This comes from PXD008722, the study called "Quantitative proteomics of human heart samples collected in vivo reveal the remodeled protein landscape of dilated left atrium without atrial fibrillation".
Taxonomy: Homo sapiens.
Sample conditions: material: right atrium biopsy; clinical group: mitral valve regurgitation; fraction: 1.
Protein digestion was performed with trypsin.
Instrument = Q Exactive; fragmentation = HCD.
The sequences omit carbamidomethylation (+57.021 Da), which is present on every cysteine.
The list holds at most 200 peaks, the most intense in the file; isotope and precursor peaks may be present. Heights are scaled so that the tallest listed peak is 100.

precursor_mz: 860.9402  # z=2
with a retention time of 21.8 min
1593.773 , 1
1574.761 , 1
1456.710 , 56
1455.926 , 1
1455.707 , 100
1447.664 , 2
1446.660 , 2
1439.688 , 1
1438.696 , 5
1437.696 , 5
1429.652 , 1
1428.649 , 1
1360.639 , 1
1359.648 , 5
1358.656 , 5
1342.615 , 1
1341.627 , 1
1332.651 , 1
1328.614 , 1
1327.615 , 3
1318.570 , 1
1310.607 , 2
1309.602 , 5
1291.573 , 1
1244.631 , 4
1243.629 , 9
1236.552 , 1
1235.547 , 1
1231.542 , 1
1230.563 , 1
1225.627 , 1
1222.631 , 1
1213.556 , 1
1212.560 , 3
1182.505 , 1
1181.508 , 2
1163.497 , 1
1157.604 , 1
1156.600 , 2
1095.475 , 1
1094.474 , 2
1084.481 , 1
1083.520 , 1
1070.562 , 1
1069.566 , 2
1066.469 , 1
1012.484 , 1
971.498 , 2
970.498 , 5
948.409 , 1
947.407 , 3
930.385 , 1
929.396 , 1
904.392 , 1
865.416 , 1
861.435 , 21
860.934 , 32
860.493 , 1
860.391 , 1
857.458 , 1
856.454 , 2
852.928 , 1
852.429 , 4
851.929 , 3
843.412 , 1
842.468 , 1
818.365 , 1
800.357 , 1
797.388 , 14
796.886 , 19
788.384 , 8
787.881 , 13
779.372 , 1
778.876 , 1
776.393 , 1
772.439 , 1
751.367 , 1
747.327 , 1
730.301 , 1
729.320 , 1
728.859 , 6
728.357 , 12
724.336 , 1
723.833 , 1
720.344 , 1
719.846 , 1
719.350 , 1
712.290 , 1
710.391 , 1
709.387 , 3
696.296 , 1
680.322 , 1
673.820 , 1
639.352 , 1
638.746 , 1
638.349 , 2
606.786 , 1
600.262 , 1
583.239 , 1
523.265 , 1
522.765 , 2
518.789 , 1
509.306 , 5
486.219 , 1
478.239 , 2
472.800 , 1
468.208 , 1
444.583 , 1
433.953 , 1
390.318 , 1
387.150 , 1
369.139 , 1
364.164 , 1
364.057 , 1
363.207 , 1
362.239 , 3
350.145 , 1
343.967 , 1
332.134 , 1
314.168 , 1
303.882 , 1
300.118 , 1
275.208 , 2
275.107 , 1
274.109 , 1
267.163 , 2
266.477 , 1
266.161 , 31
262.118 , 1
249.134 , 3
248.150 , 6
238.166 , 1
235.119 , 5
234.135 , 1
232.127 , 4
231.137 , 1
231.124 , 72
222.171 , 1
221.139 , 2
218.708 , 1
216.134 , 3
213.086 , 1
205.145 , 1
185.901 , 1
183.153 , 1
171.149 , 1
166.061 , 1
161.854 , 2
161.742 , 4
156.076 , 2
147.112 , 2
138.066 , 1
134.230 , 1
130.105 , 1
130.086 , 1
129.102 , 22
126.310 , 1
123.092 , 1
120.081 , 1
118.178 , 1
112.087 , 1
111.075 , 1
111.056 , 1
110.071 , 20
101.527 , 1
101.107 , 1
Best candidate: KHPDSSVNFAEFSKK (99%)
Modifications: none | Formula: C77H117N21O24 | Theoretical neutral mass: 1719.8580 Da | Precursor mass error: +4.5 ppm | Bond coverage: 14 of 14 | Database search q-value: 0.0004 | Protein match: High mobility group protein B2 (HMGB2, P26583) | Location: 30-44 | Species: Homo sapiens | Residues the ladder does not order: none
What each peak is: 1455.71 (y13); 1456.71 (y13 iso1); 860.93 (precursor^2); 266.16 (b2); 129.10 (y1-H2O); 861.44 (precursor^2 iso1); 110.07 (imm. H); 796.89 (y14^2); 797.39 (y14^2 iso1); 787.88 (b14^2); 728.36 (y13^2); 1243.63 (y11); 788.38 (b14^2 iso1); 728.86 (y13^2 iso1); 248.15 (b2-H2O); 1358.66 (y12); 1437.70 (y13-H2O); 1438.70 (y13-H2O iso1); 235.12 (int HP); 509.31 (y4); 970.50 (y8); 1244.63 (y11 iso1); 852.43 (precursor-H2O^2 iso1); 216.13 (int SK); 709.39 (y6); 1212.56 (b11); 249.13 (b2-NH3); 362.24 (y3); 851.93 (precursor-H2O^2); 1446.66 (b13); 1156.60 (y10); 638.35 (y5); 275.21 (y2); 478.24 (b4); 1069.57 (y9); 267.16 (b2 iso1); 856.45 (y7); 971.50 (y8 iso1); 1447.66 (b13 iso1); 147.11 (y1); 779.37 (b14-NH3^2); 1083.52 (b10); 719.35 (y13-H2O^2); 1012.48 (b9); 120.08 (imm. F); 852.93 (precursor-H2O^2 iso2); 1213.56 (b11 iso1); 213.09 (int PD); 1341.63 (b12-H2O); 101.11 (a1); 778.88 (b14-H2O^2); 606.79 (b11^2); 751.37 (b7); 350.15 (int HPD); 719.85 (y13-H2O^2 iso1); 724.34 (b13^2 iso1); 680.32 (b12^2); 600.26 (int PDSSVN); 300.12 (int PDS); 1439.69 (y13-H2O iso2); 1070.56 (y9 iso1); 387.15 (int PDSS); 1428.65 (b13-H2O); 130.09 (y1-NH3); 865.42 (b8); 857.46 (y7 iso1); 710.39 (y6 iso1); 723.83 (b13^2); 1157.60 (y10 iso1); 639.35 (y5 iso1); 1574.76 (b14); 486.22 (int PDSSV); 1429.65 (b13-H2O iso1); 720.34 (y13-H2O^2 iso2); 262.12 (int NF); 238.17 (a2); 130.11 (y1-H2O iso1); 1225.63 (y11-H2O); 111.08 (imm. H iso1)